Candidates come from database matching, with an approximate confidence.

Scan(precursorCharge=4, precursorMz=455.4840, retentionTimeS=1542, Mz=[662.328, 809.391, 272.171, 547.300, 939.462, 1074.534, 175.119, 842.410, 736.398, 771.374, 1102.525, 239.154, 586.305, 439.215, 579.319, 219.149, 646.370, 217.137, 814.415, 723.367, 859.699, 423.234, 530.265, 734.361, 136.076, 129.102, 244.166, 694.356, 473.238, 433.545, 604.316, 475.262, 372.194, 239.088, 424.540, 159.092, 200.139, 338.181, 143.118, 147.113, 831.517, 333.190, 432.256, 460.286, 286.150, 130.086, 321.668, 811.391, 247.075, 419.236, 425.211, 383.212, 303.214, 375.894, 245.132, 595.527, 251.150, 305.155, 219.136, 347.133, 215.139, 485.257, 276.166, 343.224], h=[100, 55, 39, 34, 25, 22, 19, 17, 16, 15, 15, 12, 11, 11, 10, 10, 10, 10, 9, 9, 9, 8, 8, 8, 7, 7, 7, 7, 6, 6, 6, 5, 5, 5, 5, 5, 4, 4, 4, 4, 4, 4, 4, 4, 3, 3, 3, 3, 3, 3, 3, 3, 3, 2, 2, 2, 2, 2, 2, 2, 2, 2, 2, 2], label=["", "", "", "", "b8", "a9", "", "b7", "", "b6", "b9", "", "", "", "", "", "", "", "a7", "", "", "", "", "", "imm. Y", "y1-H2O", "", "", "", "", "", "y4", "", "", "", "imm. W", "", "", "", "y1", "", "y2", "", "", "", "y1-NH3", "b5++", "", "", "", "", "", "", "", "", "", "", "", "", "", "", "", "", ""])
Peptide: ARREEEAPYLEAAWK
Estimated confidence: 0.99
Modifications: none | Molecular formula: C81H123N23O25 | Calculated mass: 1817.9060 Da | Precursor error: +0.5 ppm | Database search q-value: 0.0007 | Source protein: Eukaryotic translation initiation factor 3 subunit A (CHLRE_13g564250v5, A0A2K3CZ51) | Position in protein: 702-716 | Taxon: Chlamydomonas reinhardtii | Precursor neutral mass: 1817.907 Da | Order not fixed by the main ion series: A1-E5, L10-E11

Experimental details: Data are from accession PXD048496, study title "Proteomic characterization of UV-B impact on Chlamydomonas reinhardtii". The biological source of the sample is Chlamydomonas reinhardtii. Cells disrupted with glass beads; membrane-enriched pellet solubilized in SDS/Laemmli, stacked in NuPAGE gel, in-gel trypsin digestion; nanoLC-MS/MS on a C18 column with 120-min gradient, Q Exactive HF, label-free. Sample conditions: material: cells, membrane-enriched pellet; treatment: control (UV-B blocked); time: 16 h; medium: High Salt Medium. Proteins were cut into peptides with trypsin. Spectra from Q Exactive HF.